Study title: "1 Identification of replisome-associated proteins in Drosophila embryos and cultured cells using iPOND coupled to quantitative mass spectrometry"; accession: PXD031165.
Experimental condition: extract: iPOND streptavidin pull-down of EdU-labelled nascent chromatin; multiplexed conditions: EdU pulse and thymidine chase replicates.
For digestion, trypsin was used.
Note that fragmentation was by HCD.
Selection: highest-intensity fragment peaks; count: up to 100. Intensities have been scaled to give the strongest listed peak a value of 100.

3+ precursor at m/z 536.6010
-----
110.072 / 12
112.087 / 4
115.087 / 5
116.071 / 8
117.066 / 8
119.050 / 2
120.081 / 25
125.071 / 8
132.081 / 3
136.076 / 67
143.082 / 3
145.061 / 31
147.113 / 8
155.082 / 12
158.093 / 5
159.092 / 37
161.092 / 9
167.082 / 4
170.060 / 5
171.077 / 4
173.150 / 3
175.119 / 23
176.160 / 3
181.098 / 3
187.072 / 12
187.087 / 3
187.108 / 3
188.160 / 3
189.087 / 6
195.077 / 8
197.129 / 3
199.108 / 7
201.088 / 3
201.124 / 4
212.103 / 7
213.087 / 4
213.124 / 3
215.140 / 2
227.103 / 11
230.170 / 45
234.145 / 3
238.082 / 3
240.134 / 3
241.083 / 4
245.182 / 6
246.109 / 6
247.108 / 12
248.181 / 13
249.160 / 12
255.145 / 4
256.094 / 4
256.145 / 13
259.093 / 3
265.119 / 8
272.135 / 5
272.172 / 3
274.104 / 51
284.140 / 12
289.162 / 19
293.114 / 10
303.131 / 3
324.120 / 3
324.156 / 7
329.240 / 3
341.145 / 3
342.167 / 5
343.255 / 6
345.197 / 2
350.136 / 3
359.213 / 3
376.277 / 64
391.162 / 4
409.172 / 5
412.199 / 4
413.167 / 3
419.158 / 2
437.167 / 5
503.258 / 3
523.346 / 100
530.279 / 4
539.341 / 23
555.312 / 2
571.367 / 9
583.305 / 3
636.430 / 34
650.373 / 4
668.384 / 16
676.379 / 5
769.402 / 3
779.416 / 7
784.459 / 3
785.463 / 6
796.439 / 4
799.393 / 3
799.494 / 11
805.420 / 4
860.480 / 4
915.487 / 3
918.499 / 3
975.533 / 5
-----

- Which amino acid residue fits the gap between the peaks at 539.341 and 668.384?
  Gap 129.043: glutamate (E), residue mass 129.043.

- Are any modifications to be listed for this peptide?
  Yes, the following: a TMT 6/10/11-plex tag on K11.

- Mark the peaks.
  m/z 376.277: y1 +K[TMT6plex]
m/z 539.341: y2 +Y
m/z 668.384: y3 +E
m/z 796.439: y4 +Q
m/z 189.087: b2 +TS
m/z 303.131: b3 +N
m/z 650.373: y3-H2O
m/z 779.416: y4-NH3
m/z 171.077: b2-H2O
m/z 161.092: a2
m/z 324.156: int. PEP
m/z 341.145: int. NPE
m/z 412.199: int. PWQ
m/z 136.076: Y immonium
m/z 159.092: W immonium
m/z 230.170: tag ion

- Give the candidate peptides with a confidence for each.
  TSNPEPWQEYK[TMT6plex]
Estimated confidence: near certain

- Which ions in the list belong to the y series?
  y1, y2, y3 and y4.

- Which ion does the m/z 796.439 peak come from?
  Peak m/z 796.439 -> y4: the last 4 residues (QEYK), charge 1+.

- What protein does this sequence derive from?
  GEO09626p1 (ND-MLRQ, Q8SYJ2), residues 48 to 58.